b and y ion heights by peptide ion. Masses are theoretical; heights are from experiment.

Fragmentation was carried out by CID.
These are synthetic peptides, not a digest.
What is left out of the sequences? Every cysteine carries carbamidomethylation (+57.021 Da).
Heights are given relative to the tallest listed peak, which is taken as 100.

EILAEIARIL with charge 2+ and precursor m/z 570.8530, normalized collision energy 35
243.134 11 b(2)
245.186 26 y(2)
356.218 6 b(3)
357.729 4 y(6)++
401.287 42 y(3)
427.255 11 b(4)
448.764 100 b(8)++
449.790 14 y(8)++
472.324 58 y(4)
505.306 80 b(9)++
556.298 17 b(5)
585.408 44 y(5)
669.382 17 b(6)
714.451 36 y(6)
740.419 20 b(7)
785.488 27 y(7)
896.520 62 b(8)
898.572 24 y(8)
1009.604 23 b(9)

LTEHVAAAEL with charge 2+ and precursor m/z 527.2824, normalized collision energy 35
215.139 1 b(2)
261.145 11 y(2)
332.182 7 y(3)
397.214 4 b(8)++
403.219 7 y(4)
461.735 100 b(9)++
470.740 15 y(9)++
474.256 3 y(5)
481.241 4 b(4)
573.324 1 y(6)
580.309 5 b(5)
651.346 13 b(6)
722.383 20 b(7)
793.420 43 b(8)
839.426 4 y(8)
922.463 36 b(9)
940.473 1 y(9)

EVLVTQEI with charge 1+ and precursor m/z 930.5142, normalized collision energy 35
342.202 8 b(3)
389.203 6 y(3)
441.271 13 b(4)
490.251 38 y(4)
542.318 13 b(5)
589.319 18 y(5)
670.377 29 b(6)
702.403 24 y(6)
799.420 100 b(7)

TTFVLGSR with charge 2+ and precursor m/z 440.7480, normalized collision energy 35
175.119 11 y(1)
203.103 18 b(2)
216.632 2 y(4)++
262.151 3 y(2)
319.172 32 y(3)
339.700 9 y(6)++
350.171 7 b(3)
432.257 100 y(4)
449.239 6 b(4)
531.325 16 y(5)
562.324 13 b(5)
619.345 1 b(6)
678.393 51 y(6)
706.377 2 b(7)

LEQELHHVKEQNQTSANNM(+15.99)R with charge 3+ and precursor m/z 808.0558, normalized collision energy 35
354.658 12 y(6)++
371.193 12 b(3)
436.197 12 y(3)
500.235 18 b(4)
550.240 24 y(4)
557.804 35 b(9)++
590.262 12 y(10)++
613.319 65 b(5)
621.277 24 y(5)
622.325 35 b(10)++
654.784 18 y(11)++
686.354 65 b(11)++
708.309 71 y(6)
718.831 82 y(12)++
743.376 59 b(12)++
750.378 76 b(6)
768.365 53 y(13)++
836.895 94 y(14)++
857.929 82 b(14)++
887.437 41 b(7)
901.445 18 b(15)++
905.424 100 y(15)++
937.416 47 y(8)
961.966 29 y(16)++
986.505 59 b(8)
1026.487 18 y(17)++
1051.458 71 y(9)
1090.517 29 y(18)++
1114.600 18 b(9)
1308.560 12 y(11)

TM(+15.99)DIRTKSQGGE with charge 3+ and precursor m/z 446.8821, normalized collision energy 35
148.060 4 y(1)
205.082 2 y(2)
249.090 7 b(2)
317.155 4 b(5)++
353.672 2 y(7)++
364.117 37 b(3)
390.162 2 y(4)
431.726 11 b(7)++
475.242 2 b(8)++
477.194 2 y(5)
488.265 100 y(9)++
539.271 3 b(9)++
545.778 71 y(10)++
567.782 4 b(10)++
596.293 12 b(11)++
605.289 4 y(6)
619.296 29 y(11)++
633.302 3 b(5)
706.337 1 y(7)

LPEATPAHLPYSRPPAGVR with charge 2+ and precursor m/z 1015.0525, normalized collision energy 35
402.246 2 y(4)
499.299 2 y(5)
512.271 5 b(5)
596.352 44 y(6)
639.330 1 b(12)++
675.375 3 y(12)++
680.361 8 b(7)
710.894 1 y(13)++
759.420 32 y(14)++
809.944 5 y(15)++
817.420 15 b(8)
839.485 2 y(8)
845.463 100 y(16)++
878.462 3 b(17)++
909.984 59 y(17)++
927.997 8 b(18)++
930.504 21 b(9)
958.510 4 y(18)++
1002.548 3 y(9)
1099.601 21 y(10)
1212.685 10 y(11)
1277.652 1 b(12)
1349.744 8 y(12)
1433.754 19 b(13)
1517.833 10 y(14)
1530.806 1 b(14)
1689.918 1 y(16)
1755.918 1 b(17)
1854.986 23 b(18)

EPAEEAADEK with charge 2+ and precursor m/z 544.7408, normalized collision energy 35
227.103 7 b(2)
276.155 12 y(2)
298.140 4 b(3)
391.182 34 y(3)
396.175 3 y(7)++
427.182 3 b(4)
431.693 31 y(8)++
462.219 32 y(4)
480.219 8 y(9)++
533.257 100 y(5)
556.225 3 b(5)
627.262 3 b(6)
662.299 59 y(6)
698.299 4 b(7)
791.342 11 y(7)
813.326 7 b(8)
862.379 10 y(8)
942.369 11 b(9)
959.432 3 y(9)

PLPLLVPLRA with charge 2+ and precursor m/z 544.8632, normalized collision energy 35
211.144 8 b(2)
421.281 3 b(4)
439.795 100 y(8)++
456.293 16 y(4)
496.337 2 y(9)++
500.339 3 b(9)++
534.365 6 b(5)
555.361 14 y(5)
633.433 8 b(6)
668.445 11 y(6)
781.529 1 y(7)
878.582 35 y(8)

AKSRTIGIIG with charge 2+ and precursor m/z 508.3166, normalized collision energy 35
189.123 8 y(2)
200.139 2 b(2)
414.259 37 b(8)++
443.272 2 b(4)
470.801 100 b(9)++
472.313 2 y(5)
472.798 2 y(9)++
657.404 6 b(6)
714.426 2 b(7)
816.494 9 y(8)
827.510 28 b(8)

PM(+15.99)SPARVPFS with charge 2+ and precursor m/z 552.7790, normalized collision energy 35
245.095 48 b(2)
253.118 3 y(2)
328.663 2 b(6)++
332.127 23 b(3)
350.171 28 y(3)
378.197 10 b(7)++
387.219 3 y(7)++
426.723 23 b(8)++
429.180 2 b(4)
430.735 4 y(8)++
449.239 11 y(4)
500.217 94 b(5)
504.253 4 y(9)++
605.341 4 y(5)
656.318 16 b(6)
676.378 4 y(6)
755.387 75 b(7)
773.430 68 y(7)
860.462 100 y(8)
999.508 3 b(9)
1007.498 7 y(9)